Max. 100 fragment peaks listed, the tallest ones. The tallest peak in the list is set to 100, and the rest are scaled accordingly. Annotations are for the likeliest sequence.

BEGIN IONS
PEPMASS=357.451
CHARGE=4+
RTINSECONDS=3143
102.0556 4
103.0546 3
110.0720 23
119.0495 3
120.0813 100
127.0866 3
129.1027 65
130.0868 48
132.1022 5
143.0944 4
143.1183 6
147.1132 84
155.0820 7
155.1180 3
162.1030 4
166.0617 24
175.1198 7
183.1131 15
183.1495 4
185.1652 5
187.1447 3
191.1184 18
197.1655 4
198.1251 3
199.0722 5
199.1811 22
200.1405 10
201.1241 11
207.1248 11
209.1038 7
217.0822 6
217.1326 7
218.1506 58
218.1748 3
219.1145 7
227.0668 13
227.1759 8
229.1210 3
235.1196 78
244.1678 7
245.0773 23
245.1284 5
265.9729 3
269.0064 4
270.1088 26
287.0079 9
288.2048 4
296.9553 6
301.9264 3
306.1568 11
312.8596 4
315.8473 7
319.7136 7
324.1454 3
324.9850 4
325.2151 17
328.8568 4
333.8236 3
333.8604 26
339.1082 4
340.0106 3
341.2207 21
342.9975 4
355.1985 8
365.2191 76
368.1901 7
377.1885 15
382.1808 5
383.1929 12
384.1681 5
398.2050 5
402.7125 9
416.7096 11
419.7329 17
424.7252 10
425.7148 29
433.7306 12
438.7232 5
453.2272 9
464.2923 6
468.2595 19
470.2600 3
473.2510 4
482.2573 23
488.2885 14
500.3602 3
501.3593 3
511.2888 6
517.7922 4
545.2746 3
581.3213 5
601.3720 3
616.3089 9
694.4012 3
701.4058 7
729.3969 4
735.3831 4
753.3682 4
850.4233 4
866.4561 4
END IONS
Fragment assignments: 147.1132: y1; 218.1506: y2; 365.2191: y3; 183.1131: y3++; 464.2923: y4; 235.1196: b2; 306.1568: b3; 453.2272: b4; 581.3213: b5; 850.4233: b8; 425.7148: b8++; 482.2573: b9++; 129.1027: y1-H2O; 130.0868: y1-NH3; 200.1405: y2-H2O; 201.1241: y2-NH3; 416.7096: b8-H2O++; 473.2510: b9-H2O++; 207.1248: a2; 127.0866: internal PG-CO; 155.0820: internal PG; 191.1184: internal AF-CO; 209.1038: internal HA; 219.1145: internal AF; 229.1210: internal DL; 270.1088: internal PGD; 383.1929: internal PGDL; 398.2050: internal KPGD; 110.0720: immonium H; 120.0813: immonium F
Putative peptide: PHAFKPGDLVFAK, 0.99
Modified residues: none | Calculated mass: 1425.7769 Da | Share of listed intensity explained: 61% | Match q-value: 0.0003 | Neutral mass: 1425.775 Da | Order taken from the database: P1-H2, P6-D8

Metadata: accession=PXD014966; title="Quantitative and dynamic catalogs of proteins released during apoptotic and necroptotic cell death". Species sampled: Homo sapiens. Sample conditions: time: 1 h; method: label-free. The proteins were cleaved with trypsin. The peptide ions were fragmented by HCD.